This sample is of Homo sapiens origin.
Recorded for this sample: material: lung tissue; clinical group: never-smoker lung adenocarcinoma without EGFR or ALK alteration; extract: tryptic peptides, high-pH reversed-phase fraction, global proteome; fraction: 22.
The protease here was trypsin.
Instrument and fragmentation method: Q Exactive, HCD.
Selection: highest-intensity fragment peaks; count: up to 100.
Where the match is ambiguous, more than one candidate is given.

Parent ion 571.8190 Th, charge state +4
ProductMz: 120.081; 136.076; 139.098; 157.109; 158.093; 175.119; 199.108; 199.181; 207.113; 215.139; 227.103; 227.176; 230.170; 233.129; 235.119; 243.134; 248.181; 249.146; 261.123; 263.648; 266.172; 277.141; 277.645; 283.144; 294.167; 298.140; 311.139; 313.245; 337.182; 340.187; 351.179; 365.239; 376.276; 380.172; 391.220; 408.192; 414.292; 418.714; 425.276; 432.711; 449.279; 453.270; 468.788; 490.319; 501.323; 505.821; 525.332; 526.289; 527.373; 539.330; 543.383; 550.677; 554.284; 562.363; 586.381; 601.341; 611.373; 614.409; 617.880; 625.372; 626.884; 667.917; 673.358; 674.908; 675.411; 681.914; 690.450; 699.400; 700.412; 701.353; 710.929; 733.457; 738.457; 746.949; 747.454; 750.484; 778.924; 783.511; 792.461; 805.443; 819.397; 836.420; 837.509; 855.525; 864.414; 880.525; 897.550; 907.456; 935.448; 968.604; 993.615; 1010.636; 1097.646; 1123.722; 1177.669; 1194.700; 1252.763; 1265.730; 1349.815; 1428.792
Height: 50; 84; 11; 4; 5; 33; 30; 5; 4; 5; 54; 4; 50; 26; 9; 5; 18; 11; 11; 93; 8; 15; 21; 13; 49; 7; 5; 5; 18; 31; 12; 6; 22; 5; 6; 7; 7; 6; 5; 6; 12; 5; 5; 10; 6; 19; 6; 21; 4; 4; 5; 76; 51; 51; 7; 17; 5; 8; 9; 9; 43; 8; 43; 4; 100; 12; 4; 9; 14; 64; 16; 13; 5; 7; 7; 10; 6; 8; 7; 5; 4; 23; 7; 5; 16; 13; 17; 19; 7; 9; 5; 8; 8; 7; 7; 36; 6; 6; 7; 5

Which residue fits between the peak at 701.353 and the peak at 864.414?
Delta = 163.061; match: tyrosine (Y) (residue mass 163.063).

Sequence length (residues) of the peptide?
Its length is 16 residues.

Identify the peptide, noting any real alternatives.
#1 RHPYFYAPELLFFAK(tmt)R [0.99]

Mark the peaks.
y9++ at 675.411, Imm-Y at 136.076, b5 at 701.353, int(PE) at 227.103, b4 at 554.284, y7++ at 562.363, Imm-F at 120.081, cleaved tag at 230.170, b2 at 294.167, a5 at 673.358, y8++ at 626.884, y1 at 175.119, int(PEL) at 340.187, int(PE-CO) at 199.108, int(PY-CO) at 233.129, a6 at 836.420, b4++ at 277.645, a4 at 526.289, y6++ at 505.821, a7 at 907.456, y5 at 897.550, y10++ at 710.929, b6 at 864.414, b2-NH3 at 277.141, int(YF-CO) at 283.144, y4-NH3 at 733.457, y5-NH3 at 880.525, y5++ at 449.279, b5++ at 351.179, int(PY) at 261.123, y4 at 750.484, int(HP) at 235.119, y8-H2O++ at 617.880, y6 at 1010.636, a2 at 266.172, int(PYF) at 408.192, y11++ at 792.461, int(APE) at 298.140, y7 at 1123.722, y9 at 1349.815, y3-NH3 at 586.381, b7 at 935.448, y8 at 1252.763, b3 at 391.220, b6++ at 432.711, int(EL-CO) at 215.139, y1-NH3 at 158.093, int(EL) at 243.134, int(PELL) at 453.270, int(YF) at 311.139, int(LL-CO) at 199.181, y6-NH3 at 993.615, y1-H2O at 157.109, int(LL) at 227.176